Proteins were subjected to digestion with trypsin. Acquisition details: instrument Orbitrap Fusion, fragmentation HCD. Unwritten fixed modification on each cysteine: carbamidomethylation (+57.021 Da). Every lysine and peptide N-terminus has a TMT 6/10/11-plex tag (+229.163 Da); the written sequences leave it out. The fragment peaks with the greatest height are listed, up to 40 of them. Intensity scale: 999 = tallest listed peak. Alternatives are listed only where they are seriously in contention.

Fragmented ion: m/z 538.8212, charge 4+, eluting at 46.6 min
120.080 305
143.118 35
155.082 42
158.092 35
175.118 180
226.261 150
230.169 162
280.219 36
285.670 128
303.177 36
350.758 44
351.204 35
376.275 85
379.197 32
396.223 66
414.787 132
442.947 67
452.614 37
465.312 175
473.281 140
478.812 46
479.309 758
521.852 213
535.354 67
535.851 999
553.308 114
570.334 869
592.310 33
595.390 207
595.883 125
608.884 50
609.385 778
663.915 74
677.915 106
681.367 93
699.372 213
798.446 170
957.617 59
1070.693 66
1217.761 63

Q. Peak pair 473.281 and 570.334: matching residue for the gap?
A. For a gap of 97.053, the match is proline (P), with residue mass 97.053.

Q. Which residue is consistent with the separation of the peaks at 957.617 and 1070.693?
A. The difference is 113.076, which corresponds to leucine or isoleucine (L/I), residue mass 113.084.

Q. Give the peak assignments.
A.
175.12: y1 +R
303.18: y2 +Q
473.28: y4 +GL
570.33: y5 +P
285.67: y5^2
699.37: y6 +E
798.45: y7 +V
350.76: b2^2 +KI
414.79: b3^2 +Q
957.62: b4 +E
479.31: b4^2
1070.69: b5 +L
535.85: b5^2
1217.76: b6 +F
609.39: b6^2
677.92: b7^2 +H
158.09: y1-NH3
553.31: y5-NH3
681.37: y6-H2O
155.08: internal-PG
396.22: internal-PGLQ
120.08: imm F
230.17: tag ion

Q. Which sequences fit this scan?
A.
  KIQELFHVEPGLQR 99%

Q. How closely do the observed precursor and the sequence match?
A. By calculation the m/z is 538.8215, which means an error of -0.6 ppm.

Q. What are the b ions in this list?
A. b2, b3, b4, b5, b6 and b7.

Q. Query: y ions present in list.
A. y1, y2, y4, y5, y6 and y7.